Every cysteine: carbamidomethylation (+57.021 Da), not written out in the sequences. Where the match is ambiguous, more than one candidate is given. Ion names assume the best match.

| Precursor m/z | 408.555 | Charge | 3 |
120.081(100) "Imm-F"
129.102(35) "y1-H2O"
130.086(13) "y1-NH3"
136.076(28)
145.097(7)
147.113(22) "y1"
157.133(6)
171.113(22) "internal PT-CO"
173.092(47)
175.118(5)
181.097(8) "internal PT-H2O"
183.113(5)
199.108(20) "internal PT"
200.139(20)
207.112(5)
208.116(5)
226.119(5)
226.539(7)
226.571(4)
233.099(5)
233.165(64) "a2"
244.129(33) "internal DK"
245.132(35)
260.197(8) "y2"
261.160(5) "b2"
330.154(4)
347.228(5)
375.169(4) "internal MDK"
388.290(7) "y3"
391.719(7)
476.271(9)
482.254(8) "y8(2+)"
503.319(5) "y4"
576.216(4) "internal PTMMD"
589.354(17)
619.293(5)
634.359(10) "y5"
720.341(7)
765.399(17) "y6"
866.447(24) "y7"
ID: FIPTMMDKIK
Confidence: firm
Modified residues: none | Calculated monoisotopic mass: 1222.6454 Da | Matched intensity: 63% | Protein: Ribulose-phosphate 3-epimerase (rpe, H9UCF7) | Residues: 146-155 | Protein's organism: Fervidobacterium pennivorans | Residues the ladder does not order: F1-I2

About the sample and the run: Sample from Fervidobacterium pennivorans DSM 9078. Sample details: strain: DSM 9078; genome: CP003260. The protease here was trypsin. The data come from Orbitrap Exploris 480.